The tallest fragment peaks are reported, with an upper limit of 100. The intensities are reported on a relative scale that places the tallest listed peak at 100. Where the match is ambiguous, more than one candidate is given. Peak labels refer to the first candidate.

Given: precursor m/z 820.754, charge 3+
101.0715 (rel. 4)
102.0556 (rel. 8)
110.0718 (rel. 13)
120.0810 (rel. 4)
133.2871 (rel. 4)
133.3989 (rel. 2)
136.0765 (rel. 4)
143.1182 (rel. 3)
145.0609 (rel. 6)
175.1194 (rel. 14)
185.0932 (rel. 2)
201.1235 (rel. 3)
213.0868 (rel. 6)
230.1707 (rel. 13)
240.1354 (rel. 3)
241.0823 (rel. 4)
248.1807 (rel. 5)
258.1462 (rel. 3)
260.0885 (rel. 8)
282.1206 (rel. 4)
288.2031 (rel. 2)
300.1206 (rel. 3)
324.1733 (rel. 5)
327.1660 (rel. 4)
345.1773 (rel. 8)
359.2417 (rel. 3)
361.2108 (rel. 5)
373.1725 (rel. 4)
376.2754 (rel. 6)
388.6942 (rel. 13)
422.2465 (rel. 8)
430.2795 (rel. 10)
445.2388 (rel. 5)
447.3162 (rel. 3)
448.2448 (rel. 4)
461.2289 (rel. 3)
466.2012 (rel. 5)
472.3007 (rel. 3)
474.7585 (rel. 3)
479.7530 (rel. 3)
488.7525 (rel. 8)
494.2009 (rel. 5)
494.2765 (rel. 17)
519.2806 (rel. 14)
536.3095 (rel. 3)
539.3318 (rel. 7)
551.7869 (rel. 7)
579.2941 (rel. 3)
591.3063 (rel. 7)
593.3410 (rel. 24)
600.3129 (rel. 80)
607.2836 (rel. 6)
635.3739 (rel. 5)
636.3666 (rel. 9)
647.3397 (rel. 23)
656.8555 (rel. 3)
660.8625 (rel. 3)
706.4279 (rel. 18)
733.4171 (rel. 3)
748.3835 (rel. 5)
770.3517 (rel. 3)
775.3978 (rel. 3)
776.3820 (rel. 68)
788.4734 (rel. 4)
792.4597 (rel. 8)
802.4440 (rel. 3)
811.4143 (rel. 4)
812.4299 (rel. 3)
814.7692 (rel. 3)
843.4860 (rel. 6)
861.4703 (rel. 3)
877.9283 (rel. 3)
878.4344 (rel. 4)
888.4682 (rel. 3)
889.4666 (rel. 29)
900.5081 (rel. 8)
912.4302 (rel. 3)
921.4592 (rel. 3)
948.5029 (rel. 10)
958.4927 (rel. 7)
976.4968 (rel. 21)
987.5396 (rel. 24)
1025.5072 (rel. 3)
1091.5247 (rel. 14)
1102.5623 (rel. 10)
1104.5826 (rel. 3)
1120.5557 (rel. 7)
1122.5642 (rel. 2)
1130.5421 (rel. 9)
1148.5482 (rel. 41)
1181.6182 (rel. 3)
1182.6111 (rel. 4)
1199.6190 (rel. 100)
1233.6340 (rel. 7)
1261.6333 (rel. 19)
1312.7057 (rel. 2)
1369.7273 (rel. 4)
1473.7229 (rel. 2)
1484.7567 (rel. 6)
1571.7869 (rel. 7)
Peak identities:
* 175.1194 = y1+
* 288.2031 = y2+
* 359.2417 = y3+
* 430.2795 = y4+
* 593.3410 = y5+
* 706.4279 = y6+
* 843.4860 = y7+
* 422.2465 = y7++
* 900.5081 = y8+
* 987.5396 = y9+
* 494.2765 = y9++
* 1102.5623 = y10+
* 551.7869 = y10++
* 1199.6190 = y11+
* 600.3129 = y11++
* 1312.7057 = y12+
* 656.8555 = y12++
* 1369.7273 = y13+
* 1484.7567 = y14+
* 1571.7869 = y15+
* 361.2108 = b1+
* 448.2448 = b2+
* 519.2806 = b3+
* 647.3397 = b4+
* 776.3820 = b5+
* 889.4666 = b6+
* 976.4968 = b7+
* 1091.5247 = b8+
* 1148.5482 = b9+
* 1261.6333 = b10+
* 1473.7229 = b12+
* 1181.6182 = y11-H2O+
* 591.3063 = y11-H2O++
* 958.4927 = b7-H2O+
* 1130.5421 = b9-H2O+
* 748.3835 = a5+
* 861.4703 = a6+
* 948.5029 = a7+
* 1120.5557 = a9+
* 1233.6340 = a10+
* 145.0609 = internal SG
* 185.0932 = internal PD-CO
* 201.1235 = internal LS
* 213.0868 = internal PD
* 260.0885 = internal SN[Deamidated]G
* 282.1206 = internal SGH
* 300.1206 = internal PDS
* 373.1725 = internal LSN[Deamidated]G
* 494.2009 = internal PDSGH
* 607.2836 = internal PDSGHL
* 101.0715 = imm Q
* 102.0556 = imm E
* 110.0718 = imm H
* 136.0765 = imm Y
* 230.1707 = cleaved tag
* 1182.6111 = y11-H2O+ isotope
Sequences that fit:
1. [TMT6plex]-MSAQELSN[Deamidated]GIPDSGHLYAALR, probability 0.99
Molecular formula: C103[13C]4H171N28[15N]O35S
Theoretical neutral mass: 2459.2318 Da
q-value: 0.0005
Protein match: Presequence protease, mitochondrial (Pitrm1, A0A0G2K6D5)
Location: 704-724
Order taken from the database: none

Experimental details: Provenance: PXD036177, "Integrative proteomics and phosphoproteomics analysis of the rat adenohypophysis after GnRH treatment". Species: Rattus norvegicus. Recorded for this sample: material: adenohypophysis; multiplexed conditions: negative control and GnRH (gonadorelin) treated. Peptides were generated by digestion with trypsin. The instrument was Q Exactive HF, and the fragmentation method was HCD.